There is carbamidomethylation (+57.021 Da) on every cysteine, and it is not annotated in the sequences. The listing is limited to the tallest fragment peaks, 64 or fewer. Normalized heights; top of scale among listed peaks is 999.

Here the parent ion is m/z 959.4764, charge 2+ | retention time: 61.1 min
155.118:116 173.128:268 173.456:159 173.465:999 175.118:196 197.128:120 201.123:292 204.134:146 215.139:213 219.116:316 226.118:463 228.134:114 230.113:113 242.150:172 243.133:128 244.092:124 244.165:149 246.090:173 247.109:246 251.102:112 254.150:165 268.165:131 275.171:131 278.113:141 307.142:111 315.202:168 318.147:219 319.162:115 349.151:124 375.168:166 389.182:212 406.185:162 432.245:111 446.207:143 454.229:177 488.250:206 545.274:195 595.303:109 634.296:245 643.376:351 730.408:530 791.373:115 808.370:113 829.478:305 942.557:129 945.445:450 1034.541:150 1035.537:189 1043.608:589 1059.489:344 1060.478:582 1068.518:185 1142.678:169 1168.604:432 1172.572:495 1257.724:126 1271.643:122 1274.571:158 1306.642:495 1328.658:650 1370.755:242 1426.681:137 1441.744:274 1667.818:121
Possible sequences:
1) YGQGALGVINPVDLDACR | almost certain
Formula: C82H132N24O27S; Mass error: -1.7 ppm; Observed mass: 1916.938 Da
Interpreted peaks: y1 = 175.118, internal GAL = 242.150, b3 = 349.151, y3 = 406.185, y5 = 634.296, y8 = 945.445, y9 = 1059.489, y10 = 1172.572, y11 = 1271.643, y12 = 1328.658, y13 = 1441.744

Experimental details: Cecal microbial cells incubated anaerobically at 37 °C in 10-fold diluted Gifu medium with 4 g/l inulin or U-13C-inulin; proteins trypsin-digested; label-free DDA LC-MS/MS on Orbitrap Fusion. Proteins were proteolysed with trypsin. Fragment spectra were generated by HCD and measured on Orbitrap Fusion.